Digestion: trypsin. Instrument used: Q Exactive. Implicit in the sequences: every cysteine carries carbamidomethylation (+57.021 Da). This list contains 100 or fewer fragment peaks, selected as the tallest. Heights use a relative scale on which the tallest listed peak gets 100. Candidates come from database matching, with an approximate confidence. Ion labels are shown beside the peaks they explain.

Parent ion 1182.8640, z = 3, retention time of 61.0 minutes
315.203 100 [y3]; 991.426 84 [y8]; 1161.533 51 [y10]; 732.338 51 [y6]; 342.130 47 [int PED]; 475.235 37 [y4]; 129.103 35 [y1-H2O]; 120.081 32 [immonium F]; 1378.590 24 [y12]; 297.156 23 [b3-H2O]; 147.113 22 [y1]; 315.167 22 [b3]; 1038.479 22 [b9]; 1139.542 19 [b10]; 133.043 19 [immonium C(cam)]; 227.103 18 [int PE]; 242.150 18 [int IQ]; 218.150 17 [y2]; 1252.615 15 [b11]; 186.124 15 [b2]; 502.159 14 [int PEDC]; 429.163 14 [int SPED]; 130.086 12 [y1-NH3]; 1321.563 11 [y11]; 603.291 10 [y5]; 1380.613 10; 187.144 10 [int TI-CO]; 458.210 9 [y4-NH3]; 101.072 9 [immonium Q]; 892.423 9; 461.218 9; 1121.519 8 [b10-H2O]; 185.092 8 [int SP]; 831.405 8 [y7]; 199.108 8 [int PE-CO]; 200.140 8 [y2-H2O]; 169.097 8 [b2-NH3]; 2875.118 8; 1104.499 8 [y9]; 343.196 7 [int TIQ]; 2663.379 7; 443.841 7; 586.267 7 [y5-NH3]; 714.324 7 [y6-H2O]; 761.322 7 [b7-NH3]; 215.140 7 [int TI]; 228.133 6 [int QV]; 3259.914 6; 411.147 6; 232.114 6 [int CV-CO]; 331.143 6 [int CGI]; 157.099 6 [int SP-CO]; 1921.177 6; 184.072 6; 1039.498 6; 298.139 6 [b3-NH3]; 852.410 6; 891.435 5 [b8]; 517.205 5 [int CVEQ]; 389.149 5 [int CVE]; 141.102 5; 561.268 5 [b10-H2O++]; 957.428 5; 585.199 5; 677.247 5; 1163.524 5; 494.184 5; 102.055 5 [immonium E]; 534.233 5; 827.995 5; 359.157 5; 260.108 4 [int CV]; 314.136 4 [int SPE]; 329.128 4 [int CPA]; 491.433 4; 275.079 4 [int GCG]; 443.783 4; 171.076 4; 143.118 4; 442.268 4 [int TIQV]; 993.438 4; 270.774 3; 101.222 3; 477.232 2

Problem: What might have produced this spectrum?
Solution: GKEFDNSLFTIQVSPEDCTGCGICVEQCPAK
ID confidence: firm
Other contenders: none

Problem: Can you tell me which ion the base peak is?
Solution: The ion y3 accounts for m/z 315.203: the last 3 residues (PAK), charge 1+.

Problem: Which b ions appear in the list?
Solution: b2, b3, b8, b9, b10 and b11.

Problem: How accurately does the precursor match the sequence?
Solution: Against the calculated m/z of 1182.8597, the error is +3.7 ppm.